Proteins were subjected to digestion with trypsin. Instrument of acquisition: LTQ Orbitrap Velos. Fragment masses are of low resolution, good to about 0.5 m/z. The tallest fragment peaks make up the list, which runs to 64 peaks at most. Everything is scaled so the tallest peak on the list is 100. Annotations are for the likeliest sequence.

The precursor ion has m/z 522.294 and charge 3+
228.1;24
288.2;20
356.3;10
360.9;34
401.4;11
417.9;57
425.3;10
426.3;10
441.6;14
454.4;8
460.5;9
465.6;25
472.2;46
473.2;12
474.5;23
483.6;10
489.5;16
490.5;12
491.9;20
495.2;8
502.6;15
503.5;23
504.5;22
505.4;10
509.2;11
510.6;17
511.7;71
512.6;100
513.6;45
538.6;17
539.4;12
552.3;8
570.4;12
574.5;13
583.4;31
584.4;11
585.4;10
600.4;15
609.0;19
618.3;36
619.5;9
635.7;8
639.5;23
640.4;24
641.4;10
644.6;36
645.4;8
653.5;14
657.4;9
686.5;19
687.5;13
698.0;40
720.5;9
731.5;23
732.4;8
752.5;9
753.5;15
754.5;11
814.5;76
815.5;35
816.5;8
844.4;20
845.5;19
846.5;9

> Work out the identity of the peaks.
618.3  y6
731.5  y7
491.9  y9²⁺
454.4  b4
583.4  b5
720.5  b6
360.9  b6²⁺
417.9  b7²⁺
474.5  b8²⁺
574.5  b10²⁺
653.5  b12²⁺
426.3  a4
584.4  b5 13C
732.4  y7 13C

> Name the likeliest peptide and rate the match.
RLLAEHNLEASAIK, almost certain